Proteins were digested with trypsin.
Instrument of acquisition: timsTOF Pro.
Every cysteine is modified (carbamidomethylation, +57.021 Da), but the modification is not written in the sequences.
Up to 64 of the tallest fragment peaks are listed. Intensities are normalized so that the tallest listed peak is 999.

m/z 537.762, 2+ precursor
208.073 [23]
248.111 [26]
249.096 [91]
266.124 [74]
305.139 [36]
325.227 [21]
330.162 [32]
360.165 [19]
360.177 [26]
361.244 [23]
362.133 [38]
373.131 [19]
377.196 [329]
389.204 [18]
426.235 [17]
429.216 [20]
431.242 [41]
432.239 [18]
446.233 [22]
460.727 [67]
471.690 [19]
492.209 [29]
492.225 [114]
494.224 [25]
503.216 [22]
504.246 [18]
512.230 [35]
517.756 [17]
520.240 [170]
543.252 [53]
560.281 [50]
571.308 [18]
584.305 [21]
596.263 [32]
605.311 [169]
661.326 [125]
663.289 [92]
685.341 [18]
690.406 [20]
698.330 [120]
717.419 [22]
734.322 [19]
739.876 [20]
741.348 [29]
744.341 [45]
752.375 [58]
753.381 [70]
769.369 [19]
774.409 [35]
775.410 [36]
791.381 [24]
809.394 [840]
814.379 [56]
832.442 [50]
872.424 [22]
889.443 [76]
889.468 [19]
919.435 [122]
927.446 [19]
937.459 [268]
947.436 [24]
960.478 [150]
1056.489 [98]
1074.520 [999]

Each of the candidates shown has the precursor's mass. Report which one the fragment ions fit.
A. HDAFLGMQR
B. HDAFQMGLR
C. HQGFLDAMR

Result: C, HQGFLDAMR. In terms of matched b and y ions, the counts are 1 for A, 1 for B and 9 for C.

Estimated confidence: 99%
Annotated peaks:
248.111 → b2-H2O
249.096 → b2-NH3
266.124 → b2
305.139 → b3-H2O
360.165 → y3-NH3
377.196 → y3
460.727 → y8-NH3^2
492.225 → y4
605.311 → y5
698.330 → b6
752.375 → y6
769.369 → b7
791.381 → y7-H2O
809.394 → y7
919.435 → y8-H2O
937.459 → y8
1074.520 → precursor